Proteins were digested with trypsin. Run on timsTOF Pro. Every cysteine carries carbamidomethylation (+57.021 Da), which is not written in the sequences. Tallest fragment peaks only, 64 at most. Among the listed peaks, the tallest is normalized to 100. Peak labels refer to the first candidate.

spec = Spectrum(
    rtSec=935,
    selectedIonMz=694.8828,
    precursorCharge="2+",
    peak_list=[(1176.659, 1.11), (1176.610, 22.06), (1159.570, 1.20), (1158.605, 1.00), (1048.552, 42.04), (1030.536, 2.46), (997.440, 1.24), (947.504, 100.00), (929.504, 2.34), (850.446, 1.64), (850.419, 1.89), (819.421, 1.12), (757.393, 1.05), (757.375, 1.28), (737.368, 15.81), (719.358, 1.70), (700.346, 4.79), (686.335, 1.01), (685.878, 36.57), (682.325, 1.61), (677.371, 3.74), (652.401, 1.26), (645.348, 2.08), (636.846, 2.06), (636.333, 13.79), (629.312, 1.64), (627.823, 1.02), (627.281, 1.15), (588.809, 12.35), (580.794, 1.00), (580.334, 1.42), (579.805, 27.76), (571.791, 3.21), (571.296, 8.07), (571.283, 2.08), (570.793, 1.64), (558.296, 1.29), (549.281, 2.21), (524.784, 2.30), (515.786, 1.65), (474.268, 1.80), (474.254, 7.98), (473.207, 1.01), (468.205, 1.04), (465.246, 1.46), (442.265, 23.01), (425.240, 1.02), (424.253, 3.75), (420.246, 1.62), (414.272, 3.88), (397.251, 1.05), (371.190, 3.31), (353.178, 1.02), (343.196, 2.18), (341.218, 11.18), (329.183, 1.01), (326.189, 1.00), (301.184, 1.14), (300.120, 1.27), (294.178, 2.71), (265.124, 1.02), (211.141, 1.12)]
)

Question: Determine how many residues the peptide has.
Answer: Peptide length = 13 residues.

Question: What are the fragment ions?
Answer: 420.246 is y4, 549.281 is y5, 737.368 is y7, 850.446 is y8, 947.504 is y9, 474.254 is y9²⁺, 1048.552 is y10, 524.784 is y10²⁺, 1176.610 is y11, 588.809 is y11²⁺, 645.348 is y12²⁺, 341.218 is b3, 442.265 is b4, 652.401 is b6, 301.184 is y3-H2O, 719.358 is y7-H2O, 929.504 is y9-H2O, 465.246 is y9-H2O²⁺, 1030.536 is y10-H2O, 1158.605 is y11-H2O, 1159.570 is y11-NH3, 579.805 is y11-H2O²⁺, 424.253 is b4-H2O, 425.240 is b4-NH3, 414.272 is a4, 685.878 is prec-H2O²⁺, 343.196 is internal-IQT, 629.312 is internal-PITSET

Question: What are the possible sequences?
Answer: {"VIQTPITSETATK": "99%"}

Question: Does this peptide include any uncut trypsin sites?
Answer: No missed cleavages.